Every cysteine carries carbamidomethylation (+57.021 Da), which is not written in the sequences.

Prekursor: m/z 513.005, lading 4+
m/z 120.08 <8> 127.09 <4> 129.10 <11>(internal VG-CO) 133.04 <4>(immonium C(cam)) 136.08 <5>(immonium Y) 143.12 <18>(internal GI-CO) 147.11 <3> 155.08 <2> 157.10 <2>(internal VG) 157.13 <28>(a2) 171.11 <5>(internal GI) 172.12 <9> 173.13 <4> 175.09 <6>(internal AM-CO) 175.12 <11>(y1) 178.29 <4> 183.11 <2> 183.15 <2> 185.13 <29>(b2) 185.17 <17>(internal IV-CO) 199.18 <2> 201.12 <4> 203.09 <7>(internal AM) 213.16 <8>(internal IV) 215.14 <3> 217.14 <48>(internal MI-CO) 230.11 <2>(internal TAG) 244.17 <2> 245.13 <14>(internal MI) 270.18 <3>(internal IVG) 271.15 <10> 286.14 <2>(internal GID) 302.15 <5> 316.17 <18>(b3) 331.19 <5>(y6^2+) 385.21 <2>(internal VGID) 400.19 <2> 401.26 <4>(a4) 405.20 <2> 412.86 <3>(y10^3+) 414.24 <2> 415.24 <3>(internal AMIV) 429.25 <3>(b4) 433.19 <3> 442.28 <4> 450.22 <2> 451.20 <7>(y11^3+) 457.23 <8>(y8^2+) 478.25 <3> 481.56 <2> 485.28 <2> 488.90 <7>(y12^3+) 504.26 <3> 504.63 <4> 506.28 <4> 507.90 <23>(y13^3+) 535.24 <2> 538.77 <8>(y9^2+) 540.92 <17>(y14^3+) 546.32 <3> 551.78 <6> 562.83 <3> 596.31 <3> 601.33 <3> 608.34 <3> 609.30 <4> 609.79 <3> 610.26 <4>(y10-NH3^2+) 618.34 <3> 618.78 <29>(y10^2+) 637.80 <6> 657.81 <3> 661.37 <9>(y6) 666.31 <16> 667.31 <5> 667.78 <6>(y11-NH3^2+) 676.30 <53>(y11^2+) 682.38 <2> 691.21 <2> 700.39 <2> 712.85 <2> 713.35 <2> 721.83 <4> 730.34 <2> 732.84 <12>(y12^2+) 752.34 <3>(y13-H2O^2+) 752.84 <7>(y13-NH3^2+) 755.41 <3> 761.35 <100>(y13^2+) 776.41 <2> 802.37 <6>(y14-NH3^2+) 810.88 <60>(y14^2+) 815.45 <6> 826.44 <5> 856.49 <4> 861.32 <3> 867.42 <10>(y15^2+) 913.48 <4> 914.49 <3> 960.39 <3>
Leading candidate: LAMIVGIDCYHDTTAGRR
Conf.: 99%
Share of listed intensity explained: 75%
Source protein: Piwi-like protein 1 (Piwil1, Q9JMB7)
Location: 626-643
Taxon: Mus musculus
Neutral mass: 2047.991 Da
Stretches of unproven order: L1-A2, H11-D12, T13-R17

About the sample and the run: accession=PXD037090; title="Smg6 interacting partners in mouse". Taxonomy: Mus musculus. Experimental condition: material: chromatoid body from testis; genotype: control (Smg6 floxed, Ngn3-Cre negative); extract: DDX4 immunoprecipitation (chromatoid body isolation). Protease used: trypsin. Instrument: LTQ Orbitrap Elite; fragmentation: HCD.